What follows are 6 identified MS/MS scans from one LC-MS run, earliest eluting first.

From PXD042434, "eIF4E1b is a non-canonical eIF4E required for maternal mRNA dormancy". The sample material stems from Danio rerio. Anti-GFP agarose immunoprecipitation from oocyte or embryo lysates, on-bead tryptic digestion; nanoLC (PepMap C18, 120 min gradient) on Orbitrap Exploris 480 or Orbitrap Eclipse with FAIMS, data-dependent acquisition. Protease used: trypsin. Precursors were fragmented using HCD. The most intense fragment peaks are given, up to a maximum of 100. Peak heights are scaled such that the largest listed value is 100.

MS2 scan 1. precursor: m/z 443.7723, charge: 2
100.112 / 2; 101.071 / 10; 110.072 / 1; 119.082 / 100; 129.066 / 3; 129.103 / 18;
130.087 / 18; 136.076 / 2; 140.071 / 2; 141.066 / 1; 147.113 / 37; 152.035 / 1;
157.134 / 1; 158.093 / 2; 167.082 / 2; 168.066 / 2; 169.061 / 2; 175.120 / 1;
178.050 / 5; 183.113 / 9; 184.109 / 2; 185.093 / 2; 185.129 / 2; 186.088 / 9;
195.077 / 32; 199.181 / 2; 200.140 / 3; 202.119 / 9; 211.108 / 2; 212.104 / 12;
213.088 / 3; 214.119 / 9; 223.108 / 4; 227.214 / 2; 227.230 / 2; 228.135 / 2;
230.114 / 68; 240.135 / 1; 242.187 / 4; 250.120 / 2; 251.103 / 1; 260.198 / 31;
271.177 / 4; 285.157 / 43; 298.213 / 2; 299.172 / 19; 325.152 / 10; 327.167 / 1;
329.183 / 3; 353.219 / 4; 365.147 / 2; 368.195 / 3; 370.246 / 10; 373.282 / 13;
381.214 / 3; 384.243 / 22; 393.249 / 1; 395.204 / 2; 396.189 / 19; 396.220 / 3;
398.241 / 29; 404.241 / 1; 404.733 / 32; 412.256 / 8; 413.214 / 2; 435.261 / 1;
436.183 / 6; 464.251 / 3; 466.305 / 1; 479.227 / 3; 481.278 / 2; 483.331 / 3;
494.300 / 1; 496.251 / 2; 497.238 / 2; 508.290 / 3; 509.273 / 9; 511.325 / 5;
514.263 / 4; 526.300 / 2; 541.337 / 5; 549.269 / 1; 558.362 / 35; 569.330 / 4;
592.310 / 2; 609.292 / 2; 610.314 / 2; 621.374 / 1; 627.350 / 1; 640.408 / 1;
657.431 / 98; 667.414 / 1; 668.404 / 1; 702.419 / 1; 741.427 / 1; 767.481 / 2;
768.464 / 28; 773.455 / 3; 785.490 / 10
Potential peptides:
#1 TQVNALIK 0.99
Elemental formula: C39H71N11O12; Monoisotopic mass: 885.5284 Da; Mass error: +1.9 ppm; Intensity explained: 60%
What each peak is:
* 147.11 = y1+
* 260.20 = y2+
* 373.28 = y3+
* 558.36 = y5+
* 657.43 = y6+
* 785.49 = y7+
* 393.25 = y7++
* 230.11 = b2+
* 329.18 = b3+
* 514.26 = b5+
* 627.35 = b6+
* 129.10 = y1-H2O+
* 130.09 = y1-NH3+
* 242.19 = y2-H2O+
* 541.34 = y5-NH3+
* 640.41 = y6-NH3+
* 768.46 = y7-NH3+
* 212.10 = b2-H2O+
* 213.09 = b2-NH3+
* 496.25 = b5-H2O+
* 497.24 = b5-NH3+
* 202.12 = a2+
* 435.26 = prec-NH3++
* 157.13 = int(AL-CO)
* 158.09 = int(NA-CO)
* 185.13 = int(AL)
* 186.09 = int(NA)
* 200.14 = int(QV-CO)
* 214.12 = int(VN)
* 228.14 = int(QV)
* 285.16 = int(VNA)
* 298.21 = int(ALI)
* 299.17 = int(NAL)
* 398.24 = int(VNAL)
* 412.26 = int(NALI)
* 413.21 = int(QVNA)
* 101.07 = imm. Q

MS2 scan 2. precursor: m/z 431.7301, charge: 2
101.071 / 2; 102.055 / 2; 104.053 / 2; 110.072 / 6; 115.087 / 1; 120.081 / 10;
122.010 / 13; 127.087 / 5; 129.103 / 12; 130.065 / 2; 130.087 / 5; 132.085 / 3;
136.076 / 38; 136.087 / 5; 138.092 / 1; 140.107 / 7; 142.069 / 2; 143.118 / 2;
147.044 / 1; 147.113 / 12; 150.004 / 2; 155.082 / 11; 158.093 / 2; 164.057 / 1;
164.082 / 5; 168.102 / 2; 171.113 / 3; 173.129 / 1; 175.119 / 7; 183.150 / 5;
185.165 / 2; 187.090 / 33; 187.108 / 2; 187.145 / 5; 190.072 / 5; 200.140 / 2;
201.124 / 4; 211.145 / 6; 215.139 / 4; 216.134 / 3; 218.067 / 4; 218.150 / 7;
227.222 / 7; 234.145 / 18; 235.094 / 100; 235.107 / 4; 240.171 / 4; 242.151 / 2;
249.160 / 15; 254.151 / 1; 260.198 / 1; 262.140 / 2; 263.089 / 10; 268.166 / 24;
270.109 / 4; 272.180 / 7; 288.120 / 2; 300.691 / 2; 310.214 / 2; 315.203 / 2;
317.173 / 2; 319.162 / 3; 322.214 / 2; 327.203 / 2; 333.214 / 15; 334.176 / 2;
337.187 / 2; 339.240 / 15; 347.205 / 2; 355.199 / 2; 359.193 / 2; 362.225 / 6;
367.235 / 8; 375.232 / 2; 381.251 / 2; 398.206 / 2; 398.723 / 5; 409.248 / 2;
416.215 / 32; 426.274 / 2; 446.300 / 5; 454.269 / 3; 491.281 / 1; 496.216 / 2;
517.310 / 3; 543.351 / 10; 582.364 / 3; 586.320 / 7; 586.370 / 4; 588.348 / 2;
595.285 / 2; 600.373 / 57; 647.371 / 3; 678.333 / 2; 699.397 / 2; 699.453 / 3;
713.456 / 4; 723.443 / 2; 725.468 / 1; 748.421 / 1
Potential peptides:
#1 C[+45.9877]LGPLVSK 0.90
Species: Danio rerio
What each peak is:
* 147.11 = y1+
* 234.15 = y2+
* 333.21 = y3+
* 446.30 = y4+
* 543.35 = y5+
* 272.18 = y5++
* 600.37 = y6+
* 300.69 = y6++
* 713.46 = y7+
* 263.09 = b2+
* 129.10 = y1-H2O+
* 130.09 = y1-NH3+
* 216.13 = y2-H2O+
* 315.20 = y3-H2O+
* 215.14 = y4-NH3++
* 582.36 = y6-H2O+
* 122.01 = a1+
* 235.09 = a2+
* 268.17 = int(LGP)
* 310.21 = int(PLV)
* 367.24 = int(GPLV)
* 381.25 = int(LGPL)

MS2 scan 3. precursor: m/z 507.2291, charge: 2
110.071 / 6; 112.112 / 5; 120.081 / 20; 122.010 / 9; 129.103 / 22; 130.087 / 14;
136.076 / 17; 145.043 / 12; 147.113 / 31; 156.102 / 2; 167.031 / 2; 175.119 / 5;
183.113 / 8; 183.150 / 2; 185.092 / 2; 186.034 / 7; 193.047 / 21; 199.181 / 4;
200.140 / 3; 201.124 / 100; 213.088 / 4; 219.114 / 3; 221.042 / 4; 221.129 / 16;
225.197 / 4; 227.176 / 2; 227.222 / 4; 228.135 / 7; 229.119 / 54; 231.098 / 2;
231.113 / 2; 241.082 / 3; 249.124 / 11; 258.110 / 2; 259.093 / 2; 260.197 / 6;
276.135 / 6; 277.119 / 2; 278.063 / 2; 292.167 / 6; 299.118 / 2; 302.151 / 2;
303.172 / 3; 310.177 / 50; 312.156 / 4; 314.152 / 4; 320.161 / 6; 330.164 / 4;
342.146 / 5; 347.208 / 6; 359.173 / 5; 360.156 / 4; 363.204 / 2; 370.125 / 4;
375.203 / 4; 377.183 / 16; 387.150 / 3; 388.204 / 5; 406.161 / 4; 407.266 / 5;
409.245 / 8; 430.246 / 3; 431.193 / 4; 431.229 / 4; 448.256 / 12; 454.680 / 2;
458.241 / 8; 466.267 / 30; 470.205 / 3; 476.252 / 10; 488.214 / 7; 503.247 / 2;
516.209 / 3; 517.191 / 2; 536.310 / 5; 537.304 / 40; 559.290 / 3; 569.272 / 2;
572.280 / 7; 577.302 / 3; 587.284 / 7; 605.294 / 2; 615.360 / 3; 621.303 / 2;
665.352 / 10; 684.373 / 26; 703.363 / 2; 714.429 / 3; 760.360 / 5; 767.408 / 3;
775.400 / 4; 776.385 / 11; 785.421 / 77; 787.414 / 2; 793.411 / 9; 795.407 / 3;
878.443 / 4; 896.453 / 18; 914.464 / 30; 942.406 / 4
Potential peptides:
#1 AC[+45.9877]QEEFIK 0.90
Species: Danio rerio
What each peak is:
* 147.11 = y1+
* 260.20 = y2+
* 407.27 = y3+
* 536.31 = y4+
* 665.35 = y5+
* 793.41 = y6+
* 942.41 = y7+
* 221.04 = b2+
* 129.10 = y1-H2O+
* 130.09 = y1-NH3+
* 775.40 = y6-H2O+
* 776.39 = y6-NH3+
* 388.20 = y6-H2O++
* 193.05 = a2+
* 120.08 = imm. F
Looks chimeric with: VETFAGVYK/2 at m/z 507.27, with b2+ 229.12, y2+ 310.18, b3+ 330.16, y3+ 409.25, y4+ 466.27, y5+ 537.30, b6+ 605.29, y6+ 684.37, y7+ 785.42, y8+ 914.46

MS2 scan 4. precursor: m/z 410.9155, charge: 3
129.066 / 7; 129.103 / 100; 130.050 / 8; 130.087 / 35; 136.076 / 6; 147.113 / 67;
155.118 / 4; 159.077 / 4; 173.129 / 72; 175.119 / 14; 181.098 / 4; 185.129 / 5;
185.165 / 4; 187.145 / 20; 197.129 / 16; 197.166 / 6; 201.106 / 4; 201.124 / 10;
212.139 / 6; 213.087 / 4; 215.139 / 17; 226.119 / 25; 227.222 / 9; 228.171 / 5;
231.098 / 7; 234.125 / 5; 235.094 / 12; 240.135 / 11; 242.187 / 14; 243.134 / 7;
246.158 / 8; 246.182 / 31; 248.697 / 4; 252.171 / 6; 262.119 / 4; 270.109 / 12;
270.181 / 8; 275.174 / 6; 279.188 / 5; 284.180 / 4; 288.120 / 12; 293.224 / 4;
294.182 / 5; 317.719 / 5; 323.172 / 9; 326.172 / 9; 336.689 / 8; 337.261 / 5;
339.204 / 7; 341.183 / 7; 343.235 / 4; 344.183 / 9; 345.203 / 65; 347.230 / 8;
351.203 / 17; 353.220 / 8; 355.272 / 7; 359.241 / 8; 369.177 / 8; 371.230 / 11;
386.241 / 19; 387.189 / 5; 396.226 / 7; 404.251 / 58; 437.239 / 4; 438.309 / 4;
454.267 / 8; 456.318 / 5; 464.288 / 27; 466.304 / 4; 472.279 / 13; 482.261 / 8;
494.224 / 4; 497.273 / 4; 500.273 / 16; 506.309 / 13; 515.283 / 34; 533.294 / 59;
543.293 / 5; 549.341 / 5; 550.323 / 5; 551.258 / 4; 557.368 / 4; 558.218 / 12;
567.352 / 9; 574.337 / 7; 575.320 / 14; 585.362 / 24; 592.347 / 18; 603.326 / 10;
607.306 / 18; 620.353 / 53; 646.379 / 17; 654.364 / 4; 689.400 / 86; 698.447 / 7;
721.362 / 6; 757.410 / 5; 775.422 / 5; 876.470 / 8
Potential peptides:
#1 LKLTELEGTVK 0.99
Elemental formula: C55H99N13O18; Monoisotopic mass: 1229.7231 Da; Mass error: +1.3 ppm; Intensity explained: 42%
What each peak is:
* 147.11 = y1+
* 246.18 = y2+
* 347.23 = y3+
* 404.25 = y4+
* 533.29 = y5+
* 646.38 = y6+
* 775.42 = y7+
* 876.47 = y8+
* 242.19 = b2+
* 355.27 = b3+
* 456.32 = b4+
* 585.36 = b5+
* 698.45 = b6+
* 129.10 = y1-H2O+
* 130.09 = y1-NH3+
* 228.17 = y2-H2O+
* 386.24 = y4-H2O+
* 515.28 = y5-H2O+
* 757.41 = y7-H2O+
* 550.32 = y10-H2O++
* 337.26 = b3-H2O+
* 438.31 = b4-H2O+
* 567.35 = b5-H2O+
* 284.18 = b5-H2O++
* 557.37 = a5+
* 270.11 = int(EGT-H2O)
* 288.12 = int(EGT)
* 326.17 = int(LTE-H2O)
* 343.24 = int(KLT)
* 344.18 = int(LTE)
* 387.19 = int(EGTV)
* 472.28 = int(KLTE)
Looks chimeric with: SLNFIAR/2 at m/z 410.74, with y1+ 175.12, b2+ 201.12, y2+ 246.16, y3+ 359.24, y4+ 506.31, b5+ 575.32, y5+ 620.35

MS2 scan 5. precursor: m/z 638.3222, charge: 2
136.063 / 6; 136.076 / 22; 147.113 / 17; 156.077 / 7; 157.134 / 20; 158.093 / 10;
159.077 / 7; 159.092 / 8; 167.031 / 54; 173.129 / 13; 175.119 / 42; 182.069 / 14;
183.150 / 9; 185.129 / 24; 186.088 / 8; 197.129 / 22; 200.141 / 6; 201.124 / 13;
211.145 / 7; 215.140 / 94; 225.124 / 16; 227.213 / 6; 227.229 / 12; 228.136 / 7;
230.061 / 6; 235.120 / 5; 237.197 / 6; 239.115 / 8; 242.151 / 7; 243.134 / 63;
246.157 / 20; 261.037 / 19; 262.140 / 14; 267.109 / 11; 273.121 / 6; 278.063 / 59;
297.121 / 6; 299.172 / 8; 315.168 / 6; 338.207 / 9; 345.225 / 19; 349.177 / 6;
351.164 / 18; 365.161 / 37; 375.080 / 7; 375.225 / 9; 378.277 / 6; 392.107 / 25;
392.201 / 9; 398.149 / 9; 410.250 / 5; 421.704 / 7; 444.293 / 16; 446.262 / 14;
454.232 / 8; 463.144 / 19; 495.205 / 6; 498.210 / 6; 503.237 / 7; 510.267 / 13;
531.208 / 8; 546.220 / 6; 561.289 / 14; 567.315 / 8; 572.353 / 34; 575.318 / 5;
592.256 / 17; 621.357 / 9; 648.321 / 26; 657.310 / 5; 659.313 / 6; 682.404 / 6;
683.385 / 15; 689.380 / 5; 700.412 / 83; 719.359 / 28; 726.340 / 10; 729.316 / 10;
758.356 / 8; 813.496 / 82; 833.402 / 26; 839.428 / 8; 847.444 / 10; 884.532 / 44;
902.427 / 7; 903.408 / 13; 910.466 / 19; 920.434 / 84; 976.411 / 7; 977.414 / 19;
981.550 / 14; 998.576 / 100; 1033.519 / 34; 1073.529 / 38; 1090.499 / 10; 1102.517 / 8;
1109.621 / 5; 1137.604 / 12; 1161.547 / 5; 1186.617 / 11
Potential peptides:
#1 C[+45.9877]QNALQQVVAR 0.90
Species: Danio rerio
What each peak is:
* 175.12 = y1+
* 246.16 = y2+
* 345.23 = y3+
* 444.29 = y4+
* 572.35 = y5+
* 700.41 = y6+
* 813.50 = y7+
* 884.53 = y8+
* 998.58 = y9+
* 278.06 = b2+
* 392.11 = b3+
* 463.14 = b4+
* 158.09 = y1-NH3+
* 683.39 = y6-NH3+
* 981.55 = y9-NH3+
* 261.04 = b2-NH3+
* 375.08 = b3-NH3+
* 299.17 = int(NAL)

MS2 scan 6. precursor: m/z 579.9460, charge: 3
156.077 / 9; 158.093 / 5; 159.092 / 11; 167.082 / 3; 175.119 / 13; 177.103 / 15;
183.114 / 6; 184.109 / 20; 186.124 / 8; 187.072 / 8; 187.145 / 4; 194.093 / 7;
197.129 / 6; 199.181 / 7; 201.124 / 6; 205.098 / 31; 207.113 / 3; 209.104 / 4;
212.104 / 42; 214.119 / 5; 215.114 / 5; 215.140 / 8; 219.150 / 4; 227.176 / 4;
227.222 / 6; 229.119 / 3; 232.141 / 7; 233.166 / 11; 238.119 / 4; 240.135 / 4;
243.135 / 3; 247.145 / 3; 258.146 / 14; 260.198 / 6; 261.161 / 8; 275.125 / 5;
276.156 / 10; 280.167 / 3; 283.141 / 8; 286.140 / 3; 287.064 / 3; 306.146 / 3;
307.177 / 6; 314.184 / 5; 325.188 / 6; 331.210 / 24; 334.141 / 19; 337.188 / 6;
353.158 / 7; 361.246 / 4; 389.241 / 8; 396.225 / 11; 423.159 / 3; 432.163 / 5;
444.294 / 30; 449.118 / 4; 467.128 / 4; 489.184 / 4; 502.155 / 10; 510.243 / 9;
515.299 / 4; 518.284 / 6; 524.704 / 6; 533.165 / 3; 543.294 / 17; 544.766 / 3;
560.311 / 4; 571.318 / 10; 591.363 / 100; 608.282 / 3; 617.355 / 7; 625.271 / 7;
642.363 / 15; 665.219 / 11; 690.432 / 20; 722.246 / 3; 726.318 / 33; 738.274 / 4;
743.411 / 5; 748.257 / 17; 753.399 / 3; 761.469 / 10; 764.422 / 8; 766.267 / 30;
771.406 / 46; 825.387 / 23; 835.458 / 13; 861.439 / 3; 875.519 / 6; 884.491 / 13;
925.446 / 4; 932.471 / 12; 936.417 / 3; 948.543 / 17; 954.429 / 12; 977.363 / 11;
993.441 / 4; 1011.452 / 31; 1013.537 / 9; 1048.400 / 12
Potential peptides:
#1 NTHC[+45.9877]YTPNAVFIVGR 0.90
What each peak is:
* 175.12 = y1+
* 232.14 = y2+
* 331.21 = y3+
* 444.29 = y4+
* 591.36 = y5+
* 690.43 = y6+
* 761.47 = y7+
* 875.52 = y8+
* 353.16 = b3+
* 502.16 = b4+
* 665.22 = b5+
* 766.27 = b6+
* 432.16 = b7++
* 977.36 = b8+
* 489.18 = b8++
* 1048.40 = b9+
* 524.70 = b9++
* 158.09 = y1-NH3+
* 215.11 = y2-NH3+
* 314.18 = y3-NH3+
* 748.26 = b6-H2O+
* 423.16 = b7-H2O++
* 738.27 = a6+
* 283.14 = int(PNA)
* 642.36 = int(PNAVFI)